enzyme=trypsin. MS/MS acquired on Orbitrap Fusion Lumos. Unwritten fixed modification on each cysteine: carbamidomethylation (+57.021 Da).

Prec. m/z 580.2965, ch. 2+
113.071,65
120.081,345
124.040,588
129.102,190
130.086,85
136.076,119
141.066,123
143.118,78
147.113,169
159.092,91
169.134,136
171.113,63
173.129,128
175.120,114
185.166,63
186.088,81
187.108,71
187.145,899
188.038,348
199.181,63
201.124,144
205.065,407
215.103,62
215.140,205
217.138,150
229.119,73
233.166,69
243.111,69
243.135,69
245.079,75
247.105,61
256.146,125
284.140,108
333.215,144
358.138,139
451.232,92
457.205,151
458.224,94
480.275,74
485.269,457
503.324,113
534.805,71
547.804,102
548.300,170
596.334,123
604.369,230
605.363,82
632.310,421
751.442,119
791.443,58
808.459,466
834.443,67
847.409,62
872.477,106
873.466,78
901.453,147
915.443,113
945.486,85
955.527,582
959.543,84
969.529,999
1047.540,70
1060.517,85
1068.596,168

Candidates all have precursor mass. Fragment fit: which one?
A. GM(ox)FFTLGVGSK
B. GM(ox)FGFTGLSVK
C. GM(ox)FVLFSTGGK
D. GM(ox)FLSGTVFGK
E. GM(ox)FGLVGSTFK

Candidate B.

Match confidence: high, 99%
Assigned peaks: F immonium 120.081 | y_1-H2O 129.102 | y_1-NH3 130.086 | b_2-CH4SO 141.066 | y_1 147.113 | b_2 205.065 | y_3 333.215 | y_5 503.324 | p-CH4SO²⁺ 548.300 | y_6 604.369 | y_7 751.442 | y_8 808.459 | y_9 955.527